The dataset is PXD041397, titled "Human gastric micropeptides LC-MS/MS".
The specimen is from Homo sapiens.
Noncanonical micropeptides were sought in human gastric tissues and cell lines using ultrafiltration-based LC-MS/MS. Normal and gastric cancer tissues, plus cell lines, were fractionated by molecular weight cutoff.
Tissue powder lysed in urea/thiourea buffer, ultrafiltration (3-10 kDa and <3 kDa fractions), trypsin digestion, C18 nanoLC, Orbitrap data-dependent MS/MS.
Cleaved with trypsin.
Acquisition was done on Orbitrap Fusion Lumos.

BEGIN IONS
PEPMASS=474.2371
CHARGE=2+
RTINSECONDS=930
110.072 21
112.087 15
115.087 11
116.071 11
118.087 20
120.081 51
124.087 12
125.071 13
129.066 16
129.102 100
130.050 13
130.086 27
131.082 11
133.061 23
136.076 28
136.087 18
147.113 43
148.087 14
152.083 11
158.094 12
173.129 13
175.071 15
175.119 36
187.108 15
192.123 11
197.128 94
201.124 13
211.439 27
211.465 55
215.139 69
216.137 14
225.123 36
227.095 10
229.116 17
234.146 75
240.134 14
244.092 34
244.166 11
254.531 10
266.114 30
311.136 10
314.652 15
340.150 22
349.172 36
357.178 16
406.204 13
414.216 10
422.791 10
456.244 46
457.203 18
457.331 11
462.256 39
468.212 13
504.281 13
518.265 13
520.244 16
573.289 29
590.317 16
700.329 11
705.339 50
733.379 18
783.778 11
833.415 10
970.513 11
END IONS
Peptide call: ELDQLDSK
Chance of being right: 99%
Alternatives: none found
PTMs: none; Formula: C39H66N10O17; Monoisotopic mass: 946.4607 Da; Share of listed intensity explained: 38%; Bond coverage: 6 of 7; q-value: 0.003; Protein match: Pre-mRNA cleavage complex 2 protein Pcf11 (PCF11, O94913); Neutral mass: 946.460 Da
Fragment assignments: 129.102 (y1-H2O) | 130.086 (y1-NH3) | 147.113 (y1) | 215.139 (a2) | 216.137 (y2-H2O) | 225.123 (b2-H2O) | 234.146 (y2) | 340.150 (b3-H2O) | 349.172 (y3) | 357.178 (internal-LDQ) | 462.256 (y4) | 468.212 (b4-H2O) | 573.289 (y5-NH3) | 590.317 (y5) | 705.339 (y6)